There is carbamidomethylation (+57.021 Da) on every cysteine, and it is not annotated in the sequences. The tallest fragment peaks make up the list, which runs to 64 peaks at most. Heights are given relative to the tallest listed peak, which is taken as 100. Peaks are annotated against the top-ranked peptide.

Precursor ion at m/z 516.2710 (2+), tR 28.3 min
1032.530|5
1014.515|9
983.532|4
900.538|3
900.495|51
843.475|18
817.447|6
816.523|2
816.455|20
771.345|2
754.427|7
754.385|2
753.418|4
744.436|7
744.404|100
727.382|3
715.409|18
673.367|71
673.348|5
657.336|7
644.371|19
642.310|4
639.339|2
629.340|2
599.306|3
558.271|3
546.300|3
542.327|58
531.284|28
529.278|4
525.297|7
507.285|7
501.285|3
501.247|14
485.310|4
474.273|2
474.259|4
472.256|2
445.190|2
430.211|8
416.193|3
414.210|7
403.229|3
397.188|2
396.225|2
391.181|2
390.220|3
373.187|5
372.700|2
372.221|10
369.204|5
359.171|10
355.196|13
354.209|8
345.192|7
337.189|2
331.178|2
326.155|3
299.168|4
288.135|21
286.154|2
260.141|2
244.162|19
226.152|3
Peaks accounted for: 244.162 is y2 +PK, 372.221 is y3 +Q, 485.310 is y4 +L, 542.327 is y5 +G, 673.367 is y6 +M, 337.189 is y6 2+, 744.404 is y7 +A, 843.475 is y8 +V, 900.495 is y9 +G, 288.135 is b3 +MGV, 359.171 is b4 +A, 226.152 is y2-H2O, 354.209 is y3-H2O, 355.196 is y3-NH3, 525.297 is y5-NH3, 727.382 is y7-NH3, 642.310 is b7-H2O, 771.345 is b8-NH3, 260.141 is a3, 331.178 is a4, 299.168 is internal GLQ, 373.187 is internal AMGL, 396.225 is internal GLQP, 430.211 is internal MGLQ
Rank 1: MGVAMGLQPK (99%)
PTMs: none
Molecular formula: C44H78N12O12S2
Monoisotopic mass: 1030.5304 Da
Backbone bonds with an ion: 8 of 9
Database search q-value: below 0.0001
Protein: Nonspecific lipid-transfer protein (CCNA_02337, A0A0H3CBU0)
Order taken from the database: P9-K10

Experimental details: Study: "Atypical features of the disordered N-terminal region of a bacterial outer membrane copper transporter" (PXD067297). Sampled organism(s): Caulobacter vibrioides NA1000. Experimental condition: strain: NA1000; medium: PYE. Enzymatic digestion was performed using trypsin. Instrument for these spectra: timsTOF Pro.